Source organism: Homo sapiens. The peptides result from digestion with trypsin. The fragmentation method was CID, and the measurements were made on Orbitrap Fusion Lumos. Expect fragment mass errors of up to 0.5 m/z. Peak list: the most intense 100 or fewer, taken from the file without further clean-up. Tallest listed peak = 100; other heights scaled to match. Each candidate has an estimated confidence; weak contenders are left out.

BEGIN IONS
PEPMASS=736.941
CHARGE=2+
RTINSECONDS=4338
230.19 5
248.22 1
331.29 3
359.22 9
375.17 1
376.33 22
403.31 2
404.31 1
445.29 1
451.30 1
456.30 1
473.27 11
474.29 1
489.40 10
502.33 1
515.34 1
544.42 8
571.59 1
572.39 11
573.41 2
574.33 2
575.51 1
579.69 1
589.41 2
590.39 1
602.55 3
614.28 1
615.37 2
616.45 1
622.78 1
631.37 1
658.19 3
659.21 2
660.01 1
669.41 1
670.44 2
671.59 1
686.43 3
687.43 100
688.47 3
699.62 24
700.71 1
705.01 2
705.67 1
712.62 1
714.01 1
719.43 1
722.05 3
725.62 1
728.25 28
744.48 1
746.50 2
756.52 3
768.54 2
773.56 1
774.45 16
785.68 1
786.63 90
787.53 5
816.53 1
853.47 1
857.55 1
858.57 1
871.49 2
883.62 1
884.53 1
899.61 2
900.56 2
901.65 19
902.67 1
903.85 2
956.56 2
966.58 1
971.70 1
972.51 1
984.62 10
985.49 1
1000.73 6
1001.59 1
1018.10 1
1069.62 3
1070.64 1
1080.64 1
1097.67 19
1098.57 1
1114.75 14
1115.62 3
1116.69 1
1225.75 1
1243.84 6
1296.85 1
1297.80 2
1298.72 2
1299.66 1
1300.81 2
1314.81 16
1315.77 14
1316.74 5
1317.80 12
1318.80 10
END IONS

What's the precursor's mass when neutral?
By the relation M = (m/z − 1.00728) × 2, M is 1471.867 Da.

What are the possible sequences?
[TMT6plex]-ENVDSPLLK[TMT6plex]
How sure: firm
Close rivals: none in contention

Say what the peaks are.
687.43 is b4, 786.63 is y5, 728.25 is precursor-H2O^2, 699.62 is y4, 376.33 is y1, 1097.67 is b8, 901.65 is y6, 774.45 is b5, 1114.75 is y8, 473.27 is b2, 572.39 is b3, 984.62 is b7, 489.40 is y2, 359.22 is b1, 544.42 is a3, 1000.73 is y7, 787.53 is y5+i, 331.29 is a1, 756.52 is b5-H2O, 1069.62 is a8, 1115.62 is y8+i, 688.47 is b4+i, 602.55 is y3, 956.56 is a7, 768.54 is y5-H2O, 573.41 is b3+i, 670.44 is b4-NH3, 1098.57 is b8+i, 474.29 is b2+i, 1001.59 is y7+i, 700.71 is y4+i, 671.59 is b4-NH3+i, 985.49 is b7+i, 902.67 is y6+i

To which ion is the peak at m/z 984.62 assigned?
What appears at m/z 984.62 is b7, namely the first 7 residues (ENVDSPL), charge 1+.

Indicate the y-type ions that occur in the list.
y1, y2, y3, y4, y5, y6, y7 and y8.